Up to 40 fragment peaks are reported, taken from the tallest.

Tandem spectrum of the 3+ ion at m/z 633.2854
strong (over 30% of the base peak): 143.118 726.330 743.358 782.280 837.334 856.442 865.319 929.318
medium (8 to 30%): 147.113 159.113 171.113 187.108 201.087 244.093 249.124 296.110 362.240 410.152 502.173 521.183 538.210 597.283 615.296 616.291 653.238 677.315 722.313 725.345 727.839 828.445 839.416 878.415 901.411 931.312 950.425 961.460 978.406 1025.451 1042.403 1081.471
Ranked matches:
1. KLEEDQIIM(ox)EDQNC(mmts)K | 99%
Modified residues: oxidation on M9 and methylthio (MMTS) blocking on C14
Molecular formula: C76H128N20O30S3
Calculated monoisotopic mass: 1896.8267 Da
Share of listed intensity explained: 65%
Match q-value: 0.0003
Protein: Myosin-9 (Myh9, Q8VDD5)
Protein positions: 975-989
Observed mass: 1896.834 Da
Ions assigned: b7+ 856.442; b6+ 743.358; y7+ 929.318; y7-CH4SO+ 865.319; y6+ 782.280; b6-NH3+ 726.330; y5+ 653.238; y8-CH4SO+ 978.406; b5+ 615.296; a7+ 828.445; y4+ 538.210; y2+ 296.110; b6-H2O+ 725.345; y4-NH3+ 521.183; y3+ 410.152; b7-NH3+ 839.416; y8+ 1042.403; y1+ 147.113; int. DQ 244.093; b5-H2O+ 597.283

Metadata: The sample was sourced from Mus musculus. The sample was digested using trypsin. Mass spectrometer: Q Exactive.